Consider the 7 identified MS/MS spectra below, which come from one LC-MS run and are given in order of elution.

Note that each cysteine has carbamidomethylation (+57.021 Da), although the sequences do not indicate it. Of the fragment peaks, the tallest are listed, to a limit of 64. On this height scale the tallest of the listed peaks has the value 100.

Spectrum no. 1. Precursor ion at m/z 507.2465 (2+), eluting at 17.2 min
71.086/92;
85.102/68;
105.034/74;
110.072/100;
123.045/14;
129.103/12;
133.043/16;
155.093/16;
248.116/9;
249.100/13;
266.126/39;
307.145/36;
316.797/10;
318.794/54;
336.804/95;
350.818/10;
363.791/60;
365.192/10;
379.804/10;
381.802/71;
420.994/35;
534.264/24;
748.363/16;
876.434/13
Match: HQVDVGACK [secure]
Peaks accounted for: [(110.072, "immonium H"), (129.103, "y1-H2O"), (133.043, "immonium C(cam)"), (248.116, "b2-H2O"), (249.100, "b2-NH3"), (266.126, "b2"), (307.145, "y2"), (365.192, "b3"), (534.264, "y5"), (748.363, "y7"), (876.434, "y8")]

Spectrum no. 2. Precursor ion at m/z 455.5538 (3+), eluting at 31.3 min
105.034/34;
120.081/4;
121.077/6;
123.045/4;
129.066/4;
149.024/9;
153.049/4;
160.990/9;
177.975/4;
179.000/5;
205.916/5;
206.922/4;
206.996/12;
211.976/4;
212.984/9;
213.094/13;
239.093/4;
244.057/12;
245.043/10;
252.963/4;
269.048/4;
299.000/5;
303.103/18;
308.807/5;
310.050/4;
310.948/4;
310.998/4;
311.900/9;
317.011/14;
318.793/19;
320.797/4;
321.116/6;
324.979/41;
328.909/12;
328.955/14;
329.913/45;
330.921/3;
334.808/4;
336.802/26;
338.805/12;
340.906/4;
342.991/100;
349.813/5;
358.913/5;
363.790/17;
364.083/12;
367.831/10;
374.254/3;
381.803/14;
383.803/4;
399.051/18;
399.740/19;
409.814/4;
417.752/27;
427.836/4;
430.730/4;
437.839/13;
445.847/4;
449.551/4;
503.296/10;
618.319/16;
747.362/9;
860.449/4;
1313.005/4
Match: QQTM[Oxidation]LEDEAKR [probable]
Peaks accounted for: [(374.254, "y3"), (430.730, "y7^2"), (449.551, "precursor-H2O^3"), (503.296, "y4"), (618.319, "y5"), (747.362, "y6"), (860.449, "y7")]

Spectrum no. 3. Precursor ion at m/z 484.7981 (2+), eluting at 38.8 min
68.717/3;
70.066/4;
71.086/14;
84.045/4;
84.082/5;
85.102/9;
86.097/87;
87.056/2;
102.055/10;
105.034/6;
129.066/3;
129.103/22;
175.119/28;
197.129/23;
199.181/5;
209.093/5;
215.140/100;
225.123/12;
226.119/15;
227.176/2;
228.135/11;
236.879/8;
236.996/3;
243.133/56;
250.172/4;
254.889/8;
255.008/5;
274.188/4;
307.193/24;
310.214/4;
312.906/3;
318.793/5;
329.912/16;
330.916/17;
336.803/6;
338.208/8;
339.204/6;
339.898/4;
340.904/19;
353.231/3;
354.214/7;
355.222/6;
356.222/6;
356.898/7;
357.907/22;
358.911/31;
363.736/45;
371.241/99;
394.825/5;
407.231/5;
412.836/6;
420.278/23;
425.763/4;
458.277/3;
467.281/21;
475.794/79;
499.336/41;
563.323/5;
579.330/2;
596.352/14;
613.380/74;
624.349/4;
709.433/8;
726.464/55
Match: ELLNKPVR [secure]
Peaks accounted for: [(70.066, "immonium P"), (84.045, "immonium E-H2O"), (84.082, "immonium K-NH3"), (86.097, "immonium L/I"), (87.056, "immonium N"), (102.055, "a1"), (175.119, "y1"), (197.129, "int. PV"), (199.181, "int. LL-CO"), (215.140, "a2"), (225.123, "b2-H2O"), (227.176, "int. LL"), (228.135, "int. LN"), (243.133, "b2"), (250.172, "y4^2"), (274.188, "y2"), (307.193, "y5^2"), (338.208, "b3-H2O"), (339.204, "b6-H2O^2"), (353.231, "y3-H2O"), (354.214, "y3-NH3"), (355.222, "y6-NH3^2"), (356.222, "b3"), (363.736, "y6^2"), (371.241, "y3"), (420.278, "y7^2"), (475.794, "precursor-H2O^2"), (499.336, "y4"), (596.352, "y5-NH3"), (613.380, "y5"), (709.433, "y6-NH3"), (726.464, "y6")]

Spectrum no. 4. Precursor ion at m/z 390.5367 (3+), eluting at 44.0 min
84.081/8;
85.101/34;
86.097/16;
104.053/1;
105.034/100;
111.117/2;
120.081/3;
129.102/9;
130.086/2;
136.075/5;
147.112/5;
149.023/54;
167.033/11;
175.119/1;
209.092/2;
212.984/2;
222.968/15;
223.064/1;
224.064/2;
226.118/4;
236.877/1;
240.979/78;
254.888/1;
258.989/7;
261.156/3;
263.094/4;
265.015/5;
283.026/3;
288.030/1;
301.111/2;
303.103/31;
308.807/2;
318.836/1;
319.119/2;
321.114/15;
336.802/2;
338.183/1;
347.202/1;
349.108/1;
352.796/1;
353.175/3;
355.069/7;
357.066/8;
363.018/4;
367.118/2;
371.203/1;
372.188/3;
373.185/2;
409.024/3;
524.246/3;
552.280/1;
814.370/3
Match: LNKDFYQNK [probable]
Peaks accounted for: [(84.081, "immonium K-NH3"), (86.097, "immonium L/I"), (120.081, "immonium F"), (129.102, "y1-H2O"), (130.086, "y1-NH3"), (136.075, "immonium Y"), (147.112, "y1"), (261.156, "y2"), (371.203, "y3-H2O"), (372.188, "y3-NH3"), (552.280, "y4"), (814.370, "y6")]

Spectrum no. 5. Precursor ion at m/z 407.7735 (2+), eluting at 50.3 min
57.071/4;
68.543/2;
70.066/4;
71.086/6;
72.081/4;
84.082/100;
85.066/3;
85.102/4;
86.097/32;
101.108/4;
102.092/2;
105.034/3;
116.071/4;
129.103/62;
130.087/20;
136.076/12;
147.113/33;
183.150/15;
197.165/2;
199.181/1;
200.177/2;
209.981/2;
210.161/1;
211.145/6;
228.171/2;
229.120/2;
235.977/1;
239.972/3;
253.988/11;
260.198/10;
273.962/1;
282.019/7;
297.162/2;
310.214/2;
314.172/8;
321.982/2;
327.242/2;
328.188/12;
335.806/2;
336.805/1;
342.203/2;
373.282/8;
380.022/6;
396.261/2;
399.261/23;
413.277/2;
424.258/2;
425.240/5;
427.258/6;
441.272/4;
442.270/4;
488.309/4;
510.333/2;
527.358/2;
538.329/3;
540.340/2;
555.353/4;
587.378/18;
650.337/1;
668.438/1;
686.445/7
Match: KVVDLIK [secure]
Peaks accounted for: [(72.081, "immonium V"), (84.082, "immonium K-NH3"), (86.097, "immonium L/I"), (101.108, "a1"), (129.103, "y1-H2O"), (130.087, "y1-NH3"), (147.113, "y1"), (200.177, "a2"), (210.161, "b2-H2O"), (211.145, "b2-NH3"), (228.171, "b2"), (260.198, "y2"), (310.214, "b3-NH3"), (314.172, "int. VVD"), (327.242, "b3"), (328.188, "int. VDL"), (342.203, "int. DLI"), (373.282, "y3"), (399.261, "precursor-NH3^2"), (424.258, "b4-H2O"), (425.240, "b4-NH3"), (427.258, "int. VVDL"), (441.272, "int. VDLI"), (442.270, "b4"), (488.309, "y4"), (527.358, "a5"), (538.329, "b5-NH3"), (555.353, "b5"), (587.378, "y5"), (668.438, "b6"), (686.445, "y6")]

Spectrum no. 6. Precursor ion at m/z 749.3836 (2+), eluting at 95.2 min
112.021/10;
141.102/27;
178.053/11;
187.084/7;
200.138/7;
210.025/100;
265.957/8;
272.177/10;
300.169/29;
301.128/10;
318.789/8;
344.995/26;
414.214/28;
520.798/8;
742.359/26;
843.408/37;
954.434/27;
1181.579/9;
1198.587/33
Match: LWNLQTGLCQHK [probable]
Peaks accounted for: [(272.177, "a2"), (300.169, "b2"), (301.128, "int. WN"), (414.214, "b3"), (742.359, "y6"), (843.408, "y7"), (954.434, "y8-NH3"), (1181.579, "y10-NH3"), (1198.587, "y10")]

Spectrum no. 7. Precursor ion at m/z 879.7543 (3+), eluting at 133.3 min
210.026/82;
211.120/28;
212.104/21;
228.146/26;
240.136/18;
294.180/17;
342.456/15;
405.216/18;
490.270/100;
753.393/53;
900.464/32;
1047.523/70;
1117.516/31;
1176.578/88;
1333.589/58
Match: ARPALDEFFEKSETENSTYQFK [probable]
Peaks accounted for: [(211.120, "b2-NH3"), (228.146, "b2"), (294.180, "y2"), (405.216, "y3-NH3"), (753.393, "b7"), (900.464, "b8"), (1047.523, "b9"), (1117.516, "y9"), (1176.578, "b10"), (1333.589, "y11")]

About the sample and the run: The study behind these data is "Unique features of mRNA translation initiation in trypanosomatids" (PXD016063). The study's record names Leishmania tarentolae and Trypanosoma cruzi strain CL Brener. The study determines the cryo-EM structure of the 43S pre-initiation complex from Trypanosoma cruzi and compares features with mammals. Mass spectrometry identified the protein composition of purified initiation complexes, including a kinetoplastid-specific DDX60-like helicase. Enzyme: trypsin. The spectra were recorded on Q Exactive.